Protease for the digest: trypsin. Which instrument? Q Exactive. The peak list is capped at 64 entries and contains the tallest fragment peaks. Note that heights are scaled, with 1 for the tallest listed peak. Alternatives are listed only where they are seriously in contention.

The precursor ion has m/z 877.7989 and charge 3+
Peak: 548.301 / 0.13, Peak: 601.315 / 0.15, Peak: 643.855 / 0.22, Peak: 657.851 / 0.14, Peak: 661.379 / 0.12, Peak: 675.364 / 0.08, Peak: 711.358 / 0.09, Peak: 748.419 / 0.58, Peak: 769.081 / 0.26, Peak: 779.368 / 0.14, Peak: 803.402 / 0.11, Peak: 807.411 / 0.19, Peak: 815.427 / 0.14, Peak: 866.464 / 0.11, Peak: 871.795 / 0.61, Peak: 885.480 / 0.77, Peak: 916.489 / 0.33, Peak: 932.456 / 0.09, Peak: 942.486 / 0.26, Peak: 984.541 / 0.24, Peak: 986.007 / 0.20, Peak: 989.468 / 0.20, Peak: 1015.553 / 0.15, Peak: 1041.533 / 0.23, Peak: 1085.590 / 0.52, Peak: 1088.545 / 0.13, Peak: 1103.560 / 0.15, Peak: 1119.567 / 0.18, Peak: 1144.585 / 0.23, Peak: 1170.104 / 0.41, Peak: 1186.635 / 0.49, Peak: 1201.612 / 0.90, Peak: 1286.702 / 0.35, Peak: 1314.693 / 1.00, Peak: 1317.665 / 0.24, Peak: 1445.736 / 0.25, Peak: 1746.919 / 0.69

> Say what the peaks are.
548.30: y(5), 601.32: b(11)++, 657.85: b(12)++, 661.38: y(6), 748.42: y(7), 803.40: b(7), 815.43: b(15)-H2O++, 871.80: p-H2O+++, 885.48: y(8), 916.49: b(8), 942.49: b(17)++, 984.54: y(9), 986.01: b(18)++, 1015.55: b(9), 1085.59: y(10), 1119.57: b(21)-H2O++, 1144.59: b(10), 1170.10: b(22)-H2O++, 1186.64: y(11), 1201.61: b(11), 1286.70: a(12), 1314.69: b(12), 1317.67: y(12), 1445.74: b(13), 1746.92: b(16)

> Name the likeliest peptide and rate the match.
VIN[+0.9840]DRFGIVEGLMTTVHSITATQK
Est. probability: 0.90
Runners-up: n/a

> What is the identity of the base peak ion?
The peak at m/z 1314.693 is assigned to b(12), which represents the first 12 residues (VINDRFGIVEGL), charge 1+.

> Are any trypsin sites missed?
The chain stayed uncut after R5, which makes 1.

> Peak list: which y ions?
y5, y6, y7, y8, y9, y10, y11 and y12.